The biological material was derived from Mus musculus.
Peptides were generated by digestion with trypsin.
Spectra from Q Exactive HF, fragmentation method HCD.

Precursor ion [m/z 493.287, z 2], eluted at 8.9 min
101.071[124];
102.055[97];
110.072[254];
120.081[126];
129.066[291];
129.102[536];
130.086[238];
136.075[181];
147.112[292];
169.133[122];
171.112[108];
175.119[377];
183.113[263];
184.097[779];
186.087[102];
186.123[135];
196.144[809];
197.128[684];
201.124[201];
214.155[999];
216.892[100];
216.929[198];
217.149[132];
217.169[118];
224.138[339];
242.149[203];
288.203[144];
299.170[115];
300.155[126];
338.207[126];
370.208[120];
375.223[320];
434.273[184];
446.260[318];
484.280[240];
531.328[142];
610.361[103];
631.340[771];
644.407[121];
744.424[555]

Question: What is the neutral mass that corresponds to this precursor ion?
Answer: With 1.00728 as the proton mass, (m/z − 1.00728) × 2 = 984.559 Da.

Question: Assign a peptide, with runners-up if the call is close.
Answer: QILGQAK[+100.0160]K - 0.99

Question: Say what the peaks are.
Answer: 147.112 is y_1, 375.223 is y_2, 446.260 is y_3, 631.340 is y_5, 744.424 is y_6, 242.149 is b_2, 129.102 is y_1-H2O, 130.086 is y_1-NH3, 224.138 is b_2-H2O, 338.207 is b_3-NH3, 101.071 is a_1, 214.155 is a_2, 484.280 is parent-H2O^2, 171.112 is LG internal, 186.087 is GQ internal, 299.170 is LGQ internal, 300.155 is AK[+100.0160] internal, 370.208 is LGQA internal

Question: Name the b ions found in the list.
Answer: b2.